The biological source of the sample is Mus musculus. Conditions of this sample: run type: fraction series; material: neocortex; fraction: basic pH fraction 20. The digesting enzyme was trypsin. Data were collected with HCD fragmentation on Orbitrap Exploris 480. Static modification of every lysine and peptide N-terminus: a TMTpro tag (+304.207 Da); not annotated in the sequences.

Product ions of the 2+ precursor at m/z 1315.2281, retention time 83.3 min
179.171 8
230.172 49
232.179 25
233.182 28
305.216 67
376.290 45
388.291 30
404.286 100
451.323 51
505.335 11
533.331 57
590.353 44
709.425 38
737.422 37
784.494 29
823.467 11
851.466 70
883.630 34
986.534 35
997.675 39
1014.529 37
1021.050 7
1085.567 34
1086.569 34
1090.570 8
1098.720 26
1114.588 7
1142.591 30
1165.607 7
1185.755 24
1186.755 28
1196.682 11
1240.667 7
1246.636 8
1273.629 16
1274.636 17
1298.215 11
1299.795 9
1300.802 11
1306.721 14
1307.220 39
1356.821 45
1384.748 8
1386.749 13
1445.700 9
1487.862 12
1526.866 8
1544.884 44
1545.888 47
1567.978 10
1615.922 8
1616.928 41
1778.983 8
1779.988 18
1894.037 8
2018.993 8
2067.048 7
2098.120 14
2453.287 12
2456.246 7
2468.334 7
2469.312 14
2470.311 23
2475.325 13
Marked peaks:
451.323,y1 +K
883.630,y2 +K
997.675,y3 +N
1098.720,y4 +T
1185.755,y5 +S
1299.795,y6 +N
1356.821,y7 +G
1487.862,y8 +M
1544.884,y9 +G
1615.922,y10 +A
1778.983,y11 +Y
404.286,b1 +V
533.331,b2 +E
590.353,b3 +G
737.422,b4 +F
851.466,b5 +N
1014.529,b6 +Y
1085.567,b7 +A
1142.591,b8 +G
1273.629,b9 +M
1526.866,y9-H2O
376.290,a1
505.335,a2
709.425,a4
823.467,a5
986.534,a6
1114.588,a8
1306.721,precursor-NH3++
305.216,whole tag
1086.569,b7 13C
1186.755,y5 13C
1274.636,b9 13C
1300.802,y6 13C
1307.220,precursor-NH3++ 13C
1545.888,y9 13C
Proposed peptide: VEGFNYAGMGNSTNKK, confident
Mods: only the fixed ones
Formula: C97[13C]21H188N24[15N]6O34S
Calculated monoisotopic mass: 2628.4152 Da
Error: +10.1 ppm
Cleavages seen: 15 of 15
Measured neutral mass: 2628.442 Da
Order not fixed by the main ion series: none